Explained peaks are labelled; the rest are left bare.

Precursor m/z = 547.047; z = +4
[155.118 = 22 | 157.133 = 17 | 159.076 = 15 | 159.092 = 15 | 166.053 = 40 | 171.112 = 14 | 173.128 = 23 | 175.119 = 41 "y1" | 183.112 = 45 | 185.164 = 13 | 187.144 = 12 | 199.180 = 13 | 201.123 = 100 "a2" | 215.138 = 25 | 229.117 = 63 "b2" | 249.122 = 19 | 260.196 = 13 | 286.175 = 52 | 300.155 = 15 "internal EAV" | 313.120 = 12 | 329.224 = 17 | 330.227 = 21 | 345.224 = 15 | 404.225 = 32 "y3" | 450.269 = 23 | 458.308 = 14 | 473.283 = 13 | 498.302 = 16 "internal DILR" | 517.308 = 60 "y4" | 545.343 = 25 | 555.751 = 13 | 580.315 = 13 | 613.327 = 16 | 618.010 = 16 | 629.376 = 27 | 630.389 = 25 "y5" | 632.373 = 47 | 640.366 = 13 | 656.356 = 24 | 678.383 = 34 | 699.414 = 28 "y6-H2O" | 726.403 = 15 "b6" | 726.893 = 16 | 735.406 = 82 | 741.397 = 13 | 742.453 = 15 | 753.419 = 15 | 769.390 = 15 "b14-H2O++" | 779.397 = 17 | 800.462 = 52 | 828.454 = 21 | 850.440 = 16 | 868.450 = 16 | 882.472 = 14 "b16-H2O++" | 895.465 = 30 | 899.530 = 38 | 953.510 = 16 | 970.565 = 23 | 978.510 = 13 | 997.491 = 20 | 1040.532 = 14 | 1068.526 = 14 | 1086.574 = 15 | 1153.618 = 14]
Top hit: LDILRDPSAEAVM(cam)SLLTQR - very low; LDILRDPSAE(cam)AVMSLLTQR - very low
The peaks do not settle the modification site.
Observed mass: 2184.159 Da

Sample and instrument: The sample under study is from Phaeodactylum tricornutum. Experimental condition: material: cells. Proteins were proteolysed with trypsin. What were the spectra measured on? Q Exactive Plus.